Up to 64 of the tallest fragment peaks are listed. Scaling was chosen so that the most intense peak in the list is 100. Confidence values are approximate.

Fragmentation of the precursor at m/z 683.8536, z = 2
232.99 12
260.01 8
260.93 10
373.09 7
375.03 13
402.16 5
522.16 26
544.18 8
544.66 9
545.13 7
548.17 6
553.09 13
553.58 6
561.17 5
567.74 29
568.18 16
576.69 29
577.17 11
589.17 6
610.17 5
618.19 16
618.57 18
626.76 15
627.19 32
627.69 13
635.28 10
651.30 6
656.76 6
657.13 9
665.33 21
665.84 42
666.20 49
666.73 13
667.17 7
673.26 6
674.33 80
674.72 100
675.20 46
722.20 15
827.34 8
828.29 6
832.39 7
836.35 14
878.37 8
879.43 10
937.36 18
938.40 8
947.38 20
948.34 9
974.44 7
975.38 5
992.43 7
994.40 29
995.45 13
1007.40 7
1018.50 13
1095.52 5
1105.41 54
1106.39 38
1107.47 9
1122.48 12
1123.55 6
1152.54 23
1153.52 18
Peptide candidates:
#1 ITGTGTNSLFAER (prob. 99%)
Modifications: none
Mass error: +2.8 ppm
Explained intensity: 38%
Cleavages seen: 9 of 12
Measured neutral mass: 1365.693 Da
Order not shown by the fragments: I1-T2, A11-R13
Fragment annotation:
373.09	b4
375.03	y3
402.16	a5
522.16	y4
548.17	y10++
576.69	y11++
618.19	y5-NH3 or y12-H2O++
627.19	y12++ or b7-H2O
635.28	y5
674.72	parent-H2O++
722.20	y6
827.34	b9-H2O
836.35	y7
937.36	y8
938.40	y8 isotope
974.44	b10-H2O
992.43	b10
994.40	y9
995.45	y9 isotope
1095.52	y10
1152.54	y11
1153.52	y11 isotope

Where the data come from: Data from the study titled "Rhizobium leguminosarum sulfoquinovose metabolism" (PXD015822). The sample derives from Rhizobium cf. leguminosarum. For digestion, trypsin was used. The instrument in this experiment was LTQ Orbitrap Elite; ions were fragmented by CID. Expect fragment mass errors of up to 0.5 m/z.